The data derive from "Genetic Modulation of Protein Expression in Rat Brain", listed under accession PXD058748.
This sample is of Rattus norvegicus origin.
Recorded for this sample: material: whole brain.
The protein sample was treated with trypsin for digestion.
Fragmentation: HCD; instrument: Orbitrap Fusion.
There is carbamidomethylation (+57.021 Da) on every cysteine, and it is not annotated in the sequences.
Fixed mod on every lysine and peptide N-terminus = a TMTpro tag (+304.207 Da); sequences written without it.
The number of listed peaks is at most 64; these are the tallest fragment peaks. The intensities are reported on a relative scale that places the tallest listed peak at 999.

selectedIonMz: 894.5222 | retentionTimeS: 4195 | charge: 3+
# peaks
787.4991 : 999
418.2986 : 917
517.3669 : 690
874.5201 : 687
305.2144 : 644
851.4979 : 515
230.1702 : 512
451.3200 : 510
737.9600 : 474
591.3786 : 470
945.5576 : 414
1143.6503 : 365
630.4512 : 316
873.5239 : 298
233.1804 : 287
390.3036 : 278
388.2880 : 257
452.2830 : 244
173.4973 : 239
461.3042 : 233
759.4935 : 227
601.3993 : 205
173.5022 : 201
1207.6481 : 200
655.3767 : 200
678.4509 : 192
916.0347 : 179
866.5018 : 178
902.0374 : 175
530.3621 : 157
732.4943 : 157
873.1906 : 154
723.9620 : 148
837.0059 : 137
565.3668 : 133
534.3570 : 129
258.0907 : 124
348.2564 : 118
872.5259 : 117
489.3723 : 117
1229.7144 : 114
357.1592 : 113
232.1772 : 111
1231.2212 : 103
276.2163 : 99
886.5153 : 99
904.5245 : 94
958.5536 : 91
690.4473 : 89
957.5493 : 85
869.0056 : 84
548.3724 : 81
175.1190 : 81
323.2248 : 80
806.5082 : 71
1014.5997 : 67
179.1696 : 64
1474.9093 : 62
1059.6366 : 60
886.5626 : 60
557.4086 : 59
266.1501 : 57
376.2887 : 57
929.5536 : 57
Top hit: LVIEDAPKPCVPVGM[+15.9949]K - very strong, 99%
Modifications: oxidation on M15
Precursor mass error: -1.1 ppm
Bonds covered: 11 of 15
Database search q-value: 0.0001
Neutral mass: 2680.545 Da
Order not fixed by the main ion series: P7-K8, P9-C10, P12-V13, G14-M15
Fragment ions:
* 451.3200 = y1 +K
* 655.3767 = y3 +GM[+15.9949]
* 851.4979 = y5 +PV
* 1207.6481 = y8 +PCV
* 869.0056 = y10++ +PK
* 904.5245 = y11++ +A
* 418.2986 = b1 +L
* 517.3669 = b2 +V
* 630.4512 = b3 +I
* 759.4935 = b4 +E
* 874.5201 = b5 +D
* 945.5576 = b6 +A
* 1474.9093 = b8 +PK
* 737.9600 = b8++
* 866.5018 = b10++ +PC
* 916.0347 = b11++ +V
* 534.3570 = y2-CH4SO
* 591.3786 = y3-CH4SO
* 690.4473 = y4-CH4SO
* 787.4991 = y5-CH4SO
* 886.5626 = y6-CH4SO
* 1143.6503 = y8-CH4SO
* 837.0059 = y10-CH4SO++
* 872.5259 = y11-CH4SO++
* 390.3036 = a1
* 489.3723 = a2
* 873.1906 = precursor-CH4SO+++
* 258.0907 = int. PC
* 357.1592 = int. PCV
* 530.3621 = int. PK
* 601.3993 = int. APK
* 886.5153 = int. PKPCV
* 305.2144 = cleaved tag
* 873.5239 = precursor-CH4SO+++ iso1